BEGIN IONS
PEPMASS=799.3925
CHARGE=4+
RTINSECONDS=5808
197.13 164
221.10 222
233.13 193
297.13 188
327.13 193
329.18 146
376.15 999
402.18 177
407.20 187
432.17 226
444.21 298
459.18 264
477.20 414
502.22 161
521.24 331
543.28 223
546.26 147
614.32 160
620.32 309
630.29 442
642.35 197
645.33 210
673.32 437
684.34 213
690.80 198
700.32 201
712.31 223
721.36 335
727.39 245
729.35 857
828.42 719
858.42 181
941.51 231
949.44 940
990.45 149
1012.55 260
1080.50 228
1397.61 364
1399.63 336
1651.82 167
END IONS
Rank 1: WVDTQVVLALPYDTPVPGYMNNTVNTMR
Assignment confidence: very likely
Lower-ranked matches: none in contention
Formula: C143H220N36O43S2 | Mass error: -5.2 ppm | Cleavages seen: 13 of 27 | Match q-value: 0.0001 | Taxon: Rattus norvegicus | Precursor neutral mass: 3193.541 Da | Order taken from the database: W1-T4, L10-V16, P17-Y19, T26-R28
Marked peaks: y3 407.20 | y4 521.24 | y5 620.32 | y6 721.36 | y8 949.44 | y9 1080.50 | y12 1397.61 | b4 502.22 | b5 630.29 | b6 729.35 | b7 828.42 | b8 941.51 | b9 1012.55 | y12-NH3 2+ 690.80 | b6-NH3 712.31 | int. PV 197.13 | int. TQV 329.18 | int. PYD 376.15 | int. PYDT 477.20 | int. PYDTPV 673.32

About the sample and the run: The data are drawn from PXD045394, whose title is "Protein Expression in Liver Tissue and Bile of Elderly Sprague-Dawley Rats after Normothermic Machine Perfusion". In terms of species, the sample is from Rattus norvegicus. Recorded for this sample: strain: Sprague-Dawley; material: liver tissue. The proteins had been digested by trypsin. Data acquired on impact II.